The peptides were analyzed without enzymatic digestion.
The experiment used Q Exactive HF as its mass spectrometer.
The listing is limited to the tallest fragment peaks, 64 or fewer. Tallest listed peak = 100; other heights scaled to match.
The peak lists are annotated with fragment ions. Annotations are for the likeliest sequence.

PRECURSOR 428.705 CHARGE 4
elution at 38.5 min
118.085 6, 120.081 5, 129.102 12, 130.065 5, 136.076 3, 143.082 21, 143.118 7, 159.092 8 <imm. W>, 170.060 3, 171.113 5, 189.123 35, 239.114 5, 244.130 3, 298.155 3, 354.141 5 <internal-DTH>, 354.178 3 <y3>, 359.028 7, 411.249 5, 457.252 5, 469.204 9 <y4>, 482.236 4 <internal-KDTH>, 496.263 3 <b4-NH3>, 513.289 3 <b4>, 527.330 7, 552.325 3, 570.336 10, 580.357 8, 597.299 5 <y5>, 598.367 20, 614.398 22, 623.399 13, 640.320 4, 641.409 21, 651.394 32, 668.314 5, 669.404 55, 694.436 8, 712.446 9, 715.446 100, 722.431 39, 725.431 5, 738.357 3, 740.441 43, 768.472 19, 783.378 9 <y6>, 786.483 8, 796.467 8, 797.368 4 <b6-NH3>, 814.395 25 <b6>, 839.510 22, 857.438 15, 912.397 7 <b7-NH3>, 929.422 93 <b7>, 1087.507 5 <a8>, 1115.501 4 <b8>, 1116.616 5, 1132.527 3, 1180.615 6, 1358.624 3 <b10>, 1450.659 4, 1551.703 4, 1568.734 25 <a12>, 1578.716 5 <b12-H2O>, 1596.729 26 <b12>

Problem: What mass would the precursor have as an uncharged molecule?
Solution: Using (m/z − 1.00728) × 4, the mass is 1710.791 Da.

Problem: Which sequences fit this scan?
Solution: RAREWDDWKDTHP (confidence 99%)
Probably mixed in: AATGRIVAV (2+), giving y1 118.085, b2 143.082, y2 189.123, b3 244.130, b5 457.252, b6 570.336, y6 614.398, b7 669.404, y7 715.446, b8 740.441, y8 786.483